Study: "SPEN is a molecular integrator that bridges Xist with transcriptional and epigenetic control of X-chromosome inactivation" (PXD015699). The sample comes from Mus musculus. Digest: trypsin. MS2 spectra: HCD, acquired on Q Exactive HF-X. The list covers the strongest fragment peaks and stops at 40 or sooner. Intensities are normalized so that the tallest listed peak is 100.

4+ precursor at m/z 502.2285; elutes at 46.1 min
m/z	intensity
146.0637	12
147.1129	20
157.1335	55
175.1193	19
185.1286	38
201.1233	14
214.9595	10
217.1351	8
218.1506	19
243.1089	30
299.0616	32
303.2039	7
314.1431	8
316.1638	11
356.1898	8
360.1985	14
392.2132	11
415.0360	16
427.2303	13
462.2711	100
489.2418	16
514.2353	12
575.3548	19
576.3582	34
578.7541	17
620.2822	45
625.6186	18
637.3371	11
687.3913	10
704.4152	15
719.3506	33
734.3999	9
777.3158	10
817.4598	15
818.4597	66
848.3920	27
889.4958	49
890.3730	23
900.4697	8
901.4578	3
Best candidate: MSDMDRTAIHEVMEQGR, probability 0.90
Chemical formula: C79H132N26O29S3 | Monoisotopic mass: 2004.8816 Da | Precursor mass error: +1.7 ppm | Matched intensity: 19% | Backbone bonds with an ion: 7 of 16 | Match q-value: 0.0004 | From protein: DNA replication licensing factor MCM3 (Mcm3, P25206) | Protein's organism: Mus musculus | Measured neutral mass: 2004.885 Da | Residues the ladder does not order: S2-H10, Q15-G16
Marked peaks: 175.1193: y1+ | 360.1985: y3+ | 489.2418: y4+ | 620.2822: y5+ | 719.3506: y6+ | 848.3920: y7+ | 625.6186: y16+++